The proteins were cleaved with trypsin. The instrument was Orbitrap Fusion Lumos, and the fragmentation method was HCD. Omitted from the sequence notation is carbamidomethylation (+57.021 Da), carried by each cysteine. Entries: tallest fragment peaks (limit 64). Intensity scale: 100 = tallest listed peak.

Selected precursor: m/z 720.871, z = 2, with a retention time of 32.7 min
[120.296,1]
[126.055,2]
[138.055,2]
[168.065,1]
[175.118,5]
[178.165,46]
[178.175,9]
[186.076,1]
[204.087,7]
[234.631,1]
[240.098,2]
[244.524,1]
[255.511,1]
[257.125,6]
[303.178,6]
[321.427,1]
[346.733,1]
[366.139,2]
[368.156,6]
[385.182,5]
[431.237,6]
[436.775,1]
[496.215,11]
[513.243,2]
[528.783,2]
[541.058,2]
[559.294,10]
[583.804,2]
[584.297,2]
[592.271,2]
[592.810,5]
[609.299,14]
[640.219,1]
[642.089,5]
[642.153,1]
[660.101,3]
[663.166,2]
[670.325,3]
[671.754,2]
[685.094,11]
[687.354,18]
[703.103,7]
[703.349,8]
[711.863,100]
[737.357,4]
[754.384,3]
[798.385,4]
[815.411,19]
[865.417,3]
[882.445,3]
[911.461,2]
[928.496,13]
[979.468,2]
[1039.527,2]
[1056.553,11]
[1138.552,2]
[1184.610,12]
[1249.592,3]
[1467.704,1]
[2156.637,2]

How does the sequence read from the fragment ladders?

The 2+ precursor at m/z 720.871 corresponds to a neutral mass of 1439.727 Da.

y-ion series, C-terminus onward, starting at 19.018 (water plus a proton):
y1 175.118: +156.100 = R
y2 303.178: +128.060 = Q
y3 431.237: +128.059 = Q
y4 559.294: +128.057 = Q
y5 687.354: +128.060 = Q
y6 815.411: +128.057 = Q
y7 928.496: +113.085 = L/I
y8 1056.553: +128.057 = Q
y9 1184.610: +128.057 = Q
Mass difference, last y ion to MH+: 256.12 = maybe Q + Q

From a start of one proton (1.007), the b ions read from the N-terminal end:
b2 257.125: +256.118 = maybe Q + Q
b3 385.182: +128.057 = Q
b4 513.243: +128.061 = Q
b6 754.384: +241.141 = maybe L/I + Q; order not shown
b7 882.445: +128.061 = Q
b9 1138.552: +256.107 = maybe Q + Q
Going from the last b ion to the whole peptide (MH+ minus water): 284.17 = maybe Q + R; order not shown

Putting the steps together: <256.118>QQLQQQQQR. This is not a full sequence. Read L as L or I.

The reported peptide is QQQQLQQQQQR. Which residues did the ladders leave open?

The gap of 256.118 is QQ, calculated 256.117.
Peptide mass: 1439.723 Da (calculated).

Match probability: 99%
Peak assignments: y1 = 175.118 | b2-NH3 = 240.098 | b2 = 257.125 | y2 = 303.178 | b3-NH3 = 368.156 | b3 = 385.182 | y3 = 431.237 | b4-NH3 = 496.215 | b4 = 513.243 | y8++ = 528.783 | y4 = 559.294 | y9-NH3++ = 584.297 | y9++ = 592.810 | b5-NH3 = 609.299 | y5-NH3 = 670.325 | y5 = 687.354 | precursor-H2O++ = 711.863 | b6-NH3 = 737.357 | b6 = 754.384 | y6-NH3 = 798.385 | y6 = 815.411 | b7-NH3 = 865.417 | b7 = 882.445 | y7-NH3 = 911.461 | y7 = 928.496 | y8-NH3 = 1039.527 | y8 = 1056.553 | b9 = 1138.552 | y9 = 1184.610 | b10-NH3 = 1249.592